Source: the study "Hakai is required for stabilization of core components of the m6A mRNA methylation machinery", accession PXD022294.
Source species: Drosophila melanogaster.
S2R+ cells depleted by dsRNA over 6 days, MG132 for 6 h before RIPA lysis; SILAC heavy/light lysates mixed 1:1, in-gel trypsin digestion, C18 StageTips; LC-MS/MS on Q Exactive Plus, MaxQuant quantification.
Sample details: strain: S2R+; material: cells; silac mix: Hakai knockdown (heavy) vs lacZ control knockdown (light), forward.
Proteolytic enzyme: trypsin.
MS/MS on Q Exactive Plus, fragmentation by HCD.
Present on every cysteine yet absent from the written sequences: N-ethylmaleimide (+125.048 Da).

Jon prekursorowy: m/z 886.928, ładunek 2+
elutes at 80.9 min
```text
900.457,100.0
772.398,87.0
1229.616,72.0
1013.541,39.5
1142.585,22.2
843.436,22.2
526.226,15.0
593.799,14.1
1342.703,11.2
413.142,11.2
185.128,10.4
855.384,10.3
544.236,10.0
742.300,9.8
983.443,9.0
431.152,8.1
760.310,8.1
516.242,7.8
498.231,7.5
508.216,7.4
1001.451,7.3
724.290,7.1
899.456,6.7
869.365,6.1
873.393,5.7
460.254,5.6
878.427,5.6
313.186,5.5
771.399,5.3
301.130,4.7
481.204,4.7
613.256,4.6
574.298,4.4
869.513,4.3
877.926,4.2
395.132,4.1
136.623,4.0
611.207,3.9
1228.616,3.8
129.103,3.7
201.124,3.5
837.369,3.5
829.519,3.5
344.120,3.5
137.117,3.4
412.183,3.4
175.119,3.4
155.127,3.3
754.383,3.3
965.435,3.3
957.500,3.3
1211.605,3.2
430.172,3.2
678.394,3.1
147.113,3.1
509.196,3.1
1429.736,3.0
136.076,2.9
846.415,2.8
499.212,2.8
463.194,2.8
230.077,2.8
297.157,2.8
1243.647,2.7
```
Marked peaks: 185.128 -> y_1; 201.124 -> int SI; 230.077 -> b_3; 313.186 -> y_2; 344.120 -> b_5; 413.142 -> b_6-H2O; 431.152 -> b_6; 460.254 -> y_3; 516.242 -> a_7; 526.226 -> b_7-H2O; 544.236 -> b_7; 574.298 -> y_4; 613.256 -> b_8-H2O; 742.300 -> b_9-H2O; 754.383 -> y_6-H2O; 760.310 -> b_9; 772.398 -> y_6; 843.436 -> y_7; 855.384 -> b_10-H2O; 873.393 -> b_10; 877.926 -> parent-H2O(2+); 878.427 -> parent-H2O(2+) iso1; 900.457 -> y_8; 983.443 -> b_12-H2O; 1001.451 -> b_12; 1013.541 -> y_9; 1142.585 -> y_10; 1211.605 -> y_11-H2O; 1229.616 -> y_11; 1342.703 -> y_12; 1429.736 -> y_13
Ranking:
1. GGDGGSISEIGAPTNFQR[Label:13C(6)15N(4)] [99%]
Mods: a heavy SILAC label on R18
Matched intensity: 78%
Cleavages seen: 13 of 17
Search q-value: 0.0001
Protein match: non-specific serine/threonine protein kinase (Pak3, A0A0B4KGS4)
Position in protein: 11-28
Order taken from the database: G1-D3, P13-T14